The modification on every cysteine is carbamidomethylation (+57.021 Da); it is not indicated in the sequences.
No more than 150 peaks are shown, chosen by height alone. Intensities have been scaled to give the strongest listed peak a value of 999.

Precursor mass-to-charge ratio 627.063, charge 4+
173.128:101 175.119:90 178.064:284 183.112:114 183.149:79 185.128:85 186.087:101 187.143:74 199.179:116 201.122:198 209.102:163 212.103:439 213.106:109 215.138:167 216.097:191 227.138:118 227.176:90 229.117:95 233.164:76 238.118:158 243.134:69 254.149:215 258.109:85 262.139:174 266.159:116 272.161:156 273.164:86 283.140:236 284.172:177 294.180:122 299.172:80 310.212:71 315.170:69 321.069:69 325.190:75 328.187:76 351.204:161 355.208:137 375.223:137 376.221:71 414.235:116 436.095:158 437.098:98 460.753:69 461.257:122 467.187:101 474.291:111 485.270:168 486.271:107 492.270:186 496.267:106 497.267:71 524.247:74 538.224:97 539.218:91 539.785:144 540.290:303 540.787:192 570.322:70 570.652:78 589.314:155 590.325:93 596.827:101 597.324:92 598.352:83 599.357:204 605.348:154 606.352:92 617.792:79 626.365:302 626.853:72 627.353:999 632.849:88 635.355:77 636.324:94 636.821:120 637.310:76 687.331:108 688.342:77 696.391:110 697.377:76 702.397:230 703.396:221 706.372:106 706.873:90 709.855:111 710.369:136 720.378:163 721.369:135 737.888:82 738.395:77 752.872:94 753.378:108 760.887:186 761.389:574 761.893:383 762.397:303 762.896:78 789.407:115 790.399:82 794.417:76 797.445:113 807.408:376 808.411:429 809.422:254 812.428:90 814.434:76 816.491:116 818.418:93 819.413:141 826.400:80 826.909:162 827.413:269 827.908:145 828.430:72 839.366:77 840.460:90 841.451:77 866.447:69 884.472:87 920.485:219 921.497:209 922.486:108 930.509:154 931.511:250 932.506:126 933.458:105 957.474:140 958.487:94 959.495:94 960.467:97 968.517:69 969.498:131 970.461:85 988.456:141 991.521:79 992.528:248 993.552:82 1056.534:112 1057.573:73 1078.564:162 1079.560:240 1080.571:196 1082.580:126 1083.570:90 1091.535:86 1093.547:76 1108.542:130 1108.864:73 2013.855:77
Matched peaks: 696.391 [y6]; 797.445 [y7 +T]; 957.474 [y8 +C]; 1056.534 [y9 +V]; 636.324 [y11++ +SQ]; 709.855 [y12++ +F]; 414.235 [b4]; 687.331 [b7 +EGS]; 988.456 [b10 +VDS]; 617.792 [b12++ +VF]; 325.190 [b3-H2O]; 970.461 [b10-H2O]; 636.821 [y11++ isotope]
Proposed sequence: KVN[+0.9840]AEGSVDSVFSQVCTHLDALK
Probability: 50%
Alternatives: other (prob. 50%)
Observed mass: 2504.223 Da

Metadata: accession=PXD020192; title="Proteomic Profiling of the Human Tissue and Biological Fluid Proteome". This one is from Homo sapiens. Experimental condition: material: medulla oblongata; clinical group: normal. Protein cleavage by trypsin. Instrument and fragmentation method: Q Exactive HF, HCD.